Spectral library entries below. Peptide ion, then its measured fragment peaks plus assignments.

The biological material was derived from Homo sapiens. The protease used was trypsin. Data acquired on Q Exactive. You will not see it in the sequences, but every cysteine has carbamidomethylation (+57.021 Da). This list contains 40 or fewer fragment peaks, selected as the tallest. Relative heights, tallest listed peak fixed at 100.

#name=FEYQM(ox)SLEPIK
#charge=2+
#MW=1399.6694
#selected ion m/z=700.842
147.112=25 y1
147.751=3
154.804=3
181.097=6
183.148=9 internal PI-CO
199.108=10 internal EP-CO
211.143=10 internal PI
213.087=4
213.480=4
227.102=10 internal EP
246.181=6
249.122=90 a2
249.159=51
260.195=7 y2
275.104=8
277.118=83 b2
277.151=10
292.127=22 internal YQ
335.223=5
357.249=100 y3
359.902=5
389.139=10
468.281=10 y4-H2O
486.294=15 y4
562.785=6 y9^2+
686.407=46 y6
769.449=14 y7-CH4SO
774.864=14
791.592=6
833.438=59 y7
961.491=24 y8
1060.568=32 y9-CH4SO
1124.569=23 y9
1546.720=40
Posterior probability: 0.99